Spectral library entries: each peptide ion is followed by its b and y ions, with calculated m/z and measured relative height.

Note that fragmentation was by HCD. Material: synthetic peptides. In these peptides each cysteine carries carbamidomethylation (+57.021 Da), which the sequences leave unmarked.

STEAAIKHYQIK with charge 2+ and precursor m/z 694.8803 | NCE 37
147.113(1.00) "y(1)"
189.087(0.73) "b(2)"
260.197(0.57) "y(2)"
318.130(0.39) "b(3)"
388.255(0.25) "y(3)"
389.167(0.37) "b(4)"
460.204(0.36) "b(5)"
551.319(0.71) "y(4)"
565.285(0.17) "b(10)²⁺"
651.364(0.20) "y(11)²⁺"
688.378(0.77) "y(5)"
816.473(0.73) "y(6)"
929.557(0.24) "y(7)"
1000.594(0.47) "y(8)"
1071.631(0.19) "y(9)"
1129.564(0.16) "b(10)"

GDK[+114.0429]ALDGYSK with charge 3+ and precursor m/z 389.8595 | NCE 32
147.113(0.28) "y(1)"
173.056(0.19) "b(2)"
199.108(0.06) "y(3)²⁺"
208.100(0.04) "b(3)²⁺"
234.145(0.99) "y(2)"
300.161(0.02) "b(5)²⁺"
397.208(0.19) "y(3)"
415.194(0.41) "b(3)"
454.230(0.71) "y(4)"
486.231(0.40) "b(4)"
569.257(1.00) "y(5)"
599.315(0.02) "b(5)"
682.341(0.20) "y(6)"
753.378(0.11) "y(7)"

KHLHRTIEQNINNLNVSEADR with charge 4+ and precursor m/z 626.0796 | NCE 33
127.087(0.06) "b(3)³⁺"
175.119(1.00) "y(1)"
181.095(0.04) "y(3)²⁺"
266.161(0.10) "b(2)"
289.132(0.03) "y(5)²⁺"
290.146(0.04) "y(2)"
361.183(0.24) "y(3)"
379.245(0.09) "b(3)"
419.899(0.04) "b(10)³⁺"
452.230(0.03) "y(8)²⁺"
490.226(0.26) "y(4)"
495.608(0.03) "b(12)³⁺"
508.293(0.13) "b(8)²⁺"
516.304(0.03) "b(4)"
533.622(0.04) "b(13)³⁺"
571.317(0.06) "b(14)³⁺"
572.323(0.21) "b(9)²⁺"
577.258(0.91) "y(5)"
609.331(0.03) "b(15)³⁺"
629.344(0.79) "b(10)²⁺"
676.326(0.40) "y(6)"
685.886(0.24) "b(11)²⁺"
742.908(0.26) "b(12)²⁺"
790.369(0.57) "y(7)"
799.929(0.36) "b(13)²⁺"
856.471(0.04) "b(14)²⁺"
903.453(0.04) "y(8)"
913.493(0.07) "b(15)²⁺"
993.504(0.04) "y(17)²⁺"
1015.580(0.04) "b(8)"

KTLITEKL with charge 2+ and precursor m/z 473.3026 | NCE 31
132.102(0.63) "y(1)"
230.150(0.32) "b(2)"
260.197(1.00) "y(2)"
389.239(0.21) "y(3)"
490.287(0.90) "y(4)"
557.366(0.11) "b(5)"
603.371(0.53) "y(5)"
686.408(0.47) "b(6)"
716.455(0.63) "y(6)"
814.503(0.21) "b(7)"
817.503(0.74) "y(7)"

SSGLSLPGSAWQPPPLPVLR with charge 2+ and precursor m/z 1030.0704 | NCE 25
175.119(0.03) "y(1)"
345.177(0.02) "b(4)"
432.209(0.04) "b(5)"
484.324(0.10) "y(4)"
545.293(0.11) "b(6)"
694.461(0.02) "y(6)"
699.367(0.01) "b(8)"
757.928(0.62) "y(14)²⁺"
786.399(0.01) "b(9)"
791.514(0.07) "y(7)"
814.470(0.08) "y(15)²⁺"
857.436(0.04) "b(10)"
857.986(0.04) "y(16)²⁺"
888.567(1.00) "y(8)"
943.038(0.02) "y(18)²⁺"
1016.625(0.12) "y(9)"
1043.516(0.04) "b(11)"
1171.574(0.29) "b(12)"
1202.704(0.12) "y(10)"
1268.627(0.04) "b(13)"
1273.742(0.06) "y(11)"
1360.774(0.02) "y(12)"
1417.795(0.04) "y(13)"
1514.848(0.67) "y(14)"
1575.817(0.03) "b(16)"
1627.932(0.01) "y(15)"

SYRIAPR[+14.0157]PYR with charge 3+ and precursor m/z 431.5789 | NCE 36
175.119(0.54) "y(1)"
204.106(0.02) "b(3)²⁺"
218.121(0.18) "y(3)²⁺"
251.103(0.16) "b(2)"
296.166(0.03) "b(5)²⁺"
303.180(0.02) "y(4)²⁺"
338.182(0.19) "y(2)"
344.692(0.06) "b(6)²⁺"
351.706(0.17) "y(5)²⁺"
387.224(0.46) "y(6)²⁺"
429.751(0.08) "b(7)²⁺"
435.235(0.87) "y(3)"
443.767(1.00) "y(7)²⁺"
478.277(0.02) "b(8)²⁺"
520.288(0.21) "b(4)"
559.809(0.07) "b(9)²⁺"
591.325(0.66) "b(5)"
702.405(0.05) "y(5)"

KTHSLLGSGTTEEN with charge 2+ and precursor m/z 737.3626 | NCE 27
133.061(0.24) "y(1)"
230.150(0.07) "b(2)"
262.103(0.18) "y(2)"
367.209(0.11) "b(3)"
391.146(0.07) "y(3)"
441.246(0.01) "b(9)²⁺"
454.241(0.06) "b(4)"
491.769(0.06) "b(10)²⁺"
492.194(0.08) "y(4)"
542.293(0.09) "b(11)²⁺"
567.325(0.17) "b(5)"
593.241(0.01) "y(5)"
606.815(0.45) "b(12)²⁺"
650.263(0.05) "y(6)"
671.336(1.00) "b(13)²⁺"
680.409(0.41) "b(6)"
794.316(0.22) "y(8)"
824.462(0.13) "b(8)"
881.484(0.06) "b(9)"
907.400(0.11) "y(9)"
982.532(0.16) "b(10)"
1020.484(0.02) "y(10)"
1083.579(0.14) "b(11)"
1107.516(0.03) "y(11)"
1212.622(0.22) "b(12)"
1244.575(0.02) "y(12)"
1341.664(0.06) "b(13)"